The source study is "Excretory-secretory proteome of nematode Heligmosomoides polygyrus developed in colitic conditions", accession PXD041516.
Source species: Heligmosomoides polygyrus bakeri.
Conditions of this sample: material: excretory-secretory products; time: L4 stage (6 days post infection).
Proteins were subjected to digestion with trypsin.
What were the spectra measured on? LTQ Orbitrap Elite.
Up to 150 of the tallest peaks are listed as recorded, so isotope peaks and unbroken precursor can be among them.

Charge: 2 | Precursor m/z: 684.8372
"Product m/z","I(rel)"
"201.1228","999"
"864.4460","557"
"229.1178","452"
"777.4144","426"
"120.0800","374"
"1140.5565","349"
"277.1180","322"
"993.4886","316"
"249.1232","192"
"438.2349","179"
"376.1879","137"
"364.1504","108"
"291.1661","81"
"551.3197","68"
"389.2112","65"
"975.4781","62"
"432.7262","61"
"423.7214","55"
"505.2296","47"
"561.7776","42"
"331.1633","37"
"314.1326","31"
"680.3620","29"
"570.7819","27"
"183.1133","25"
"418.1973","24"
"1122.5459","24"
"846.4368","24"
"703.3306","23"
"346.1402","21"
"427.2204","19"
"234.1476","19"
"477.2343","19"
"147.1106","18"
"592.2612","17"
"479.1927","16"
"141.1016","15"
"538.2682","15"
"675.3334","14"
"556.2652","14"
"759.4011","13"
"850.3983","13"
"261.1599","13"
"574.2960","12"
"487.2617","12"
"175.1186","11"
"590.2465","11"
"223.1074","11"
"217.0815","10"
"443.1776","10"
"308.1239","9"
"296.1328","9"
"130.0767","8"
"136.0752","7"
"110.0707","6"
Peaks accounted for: 147.1106 (y1), 234.1476 (y2), 291.1661 (y3), 438.2349 (y4), 551.3197 (y5), 680.3620 (y6), 777.4144 (y7), 389.2112 (y7 2+), 864.4460 (y8), 432.7262 (y8 2+), 993.4886 (y9), 1140.5565 (y10), 570.7819 (y10 2+), 229.1178 (b2), 376.1879 (b3), 505.2296 (b4), 592.2612 (b5), 759.4011 (y7-H2O), 846.4368 (y8-H2O), 423.7214 (y8-H2O 2+), 975.4781 (y9-H2O), 1122.5459 (y10-H2O), 561.7776 (y10-H2O 2+), 201.1228 (a2), 477.2343 (a4), 217.0815 (internal-ES), 249.1232 (internal-FE-CO), 261.1599 (internal-IF), 277.1180 (internal-FE), 314.1326 (internal-ESP), 346.1402 (internal-FES-H2O), 364.1504 (internal-FES), 427.2204 (internal-SPEI), 443.1776 (internal-ESPE), 120.0800 (imm. F)
Leading candidate: DIFESPEIFGSK (prob. 99%)
Modified residues: none; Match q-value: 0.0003; Protein match: Neprilysin (HPBE_LOCUS16585, A0A183G4V6); Taxon: Heligmosomoides polygyrus; Measured neutral mass: 1367.660 Da